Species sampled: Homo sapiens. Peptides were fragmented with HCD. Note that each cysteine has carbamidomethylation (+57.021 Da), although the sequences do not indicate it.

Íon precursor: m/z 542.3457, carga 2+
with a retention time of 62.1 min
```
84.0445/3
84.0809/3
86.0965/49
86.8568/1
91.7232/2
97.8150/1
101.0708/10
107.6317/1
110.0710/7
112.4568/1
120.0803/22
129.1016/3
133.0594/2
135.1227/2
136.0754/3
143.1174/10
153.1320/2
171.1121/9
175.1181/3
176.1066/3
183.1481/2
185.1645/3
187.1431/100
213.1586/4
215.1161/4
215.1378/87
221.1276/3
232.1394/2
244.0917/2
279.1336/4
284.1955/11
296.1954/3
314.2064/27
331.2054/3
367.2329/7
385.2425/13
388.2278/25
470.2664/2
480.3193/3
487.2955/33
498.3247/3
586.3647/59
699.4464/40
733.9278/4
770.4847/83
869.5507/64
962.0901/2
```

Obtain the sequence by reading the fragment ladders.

A precursor at m/z 542.3457 with charge 2+ means a neutral mass of 1082.677 Da.

y series, C-terminal residue first, counted from water plus a proton (19.018):
y1 175.1181: +156.1003 = R
y2 232.1394: +57.0213 = G
y3 331.2054: +99.0660 = V
y4 388.2278: +57.0224 = G
y5 487.2955: +99.0677 = V
y6 586.3647: +99.0692 = V
y7 699.4464: +113.0817 = L/I
y8 770.4847: +71.0383 = A
y9 869.5507: +99.0660 = V
From: last y ion; to: whole peptide (MH+); difference: 214.13 = tentatively L/I + T, order unknown

b series read N-terminus first; origin at a proton (1.007):
b2 215.1378: +214.1305 = tentatively L/I + T, order unknown
b3 314.2064: +99.0686 = V
b4 385.2425: +71.0361 = A
b5 498.3247: +113.0822 = L/I

These singly charged ions give only part of the sequence: <214.1305>VALVVGVGR. I and L are not distinguished.

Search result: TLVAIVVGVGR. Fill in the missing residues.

214.1305 = TL (calculated 214.132)
The peptide's calculated mass is 1082.681 Da.

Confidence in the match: 99%
Marked peaks:
187.1431  a2
215.1378  b2
770.4847  y8
869.5507  y9
586.3647  y6
86.0965  immonium L/I
699.4464  y7
487.2955  y5
314.2064  b3
388.2278  y4
385.2425  b4
284.1955  internal LVA
143.1174  internal VA-CO
171.1121  internal VA
367.2329  b4-H2O
213.1586  internal LV
175.1181  y1
480.3193  b5-H2O
498.3247  b5
185.1645  internal LV-CO
331.2054  y3
296.1954  b3-H2O
232.1394  y2
470.2664  y5-NH3